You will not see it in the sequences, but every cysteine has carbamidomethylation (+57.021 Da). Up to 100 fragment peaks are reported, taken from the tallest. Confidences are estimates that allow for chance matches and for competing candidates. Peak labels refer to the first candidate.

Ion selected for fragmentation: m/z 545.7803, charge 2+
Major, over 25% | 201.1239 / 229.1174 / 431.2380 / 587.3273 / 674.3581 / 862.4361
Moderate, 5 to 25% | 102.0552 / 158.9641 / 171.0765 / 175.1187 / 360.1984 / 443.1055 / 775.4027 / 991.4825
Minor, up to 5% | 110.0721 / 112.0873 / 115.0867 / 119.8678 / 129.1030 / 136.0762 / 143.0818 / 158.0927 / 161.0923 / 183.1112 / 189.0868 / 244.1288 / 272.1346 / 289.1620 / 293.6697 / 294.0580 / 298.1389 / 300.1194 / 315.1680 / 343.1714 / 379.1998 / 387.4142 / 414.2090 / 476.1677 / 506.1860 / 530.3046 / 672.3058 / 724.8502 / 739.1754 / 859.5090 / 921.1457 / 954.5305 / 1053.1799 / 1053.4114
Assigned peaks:
- 175.12: y(1)
- 289.16: y(3)
- 360.20: y(4)
- 431.24: y(5)
- 530.30: y(6)
- 587.33: y(7)
- 674.36: y(8)
- 775.40: y(9)
- 862.44: y(10)
- 991.48: y(11)
- 229.12: b(2)
- 158.09: y(1)-NH3
- 272.13: y(3)-NH3
- 343.17: y(4)-NH3
- 414.21: y(5)-NH3
- 379.20: y(9)-H2O^2+
- 298.14: b(3)-H2O
- 201.12: a(2)
- 115.09: internal-AA-CO
- 143.08: internal-AA
- 161.09: internal-ST-CO
- 171.08: internal-ST-H2O
- 189.09: internal-ST
- 244.13: internal-SGV
- 315.17: internal-SGVA
- 102.06: immonium E
- 112.09: immonium R-NH3
Assignment: VESTSGVAAGGR (secure)
Modified residues: none; Precursor mass error: +4.2 ppm; Cleavages seen: 10 of 11; Precursor neutral mass: 1089.546 Da; Termini: one end was not made by the enzyme; Residues whose order the peaks leave open: none

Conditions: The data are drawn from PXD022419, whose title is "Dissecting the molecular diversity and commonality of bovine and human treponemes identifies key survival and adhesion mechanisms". Sample details: material: cell pellet. The protease used was trypsin. The instrument in this experiment was Q Exactive.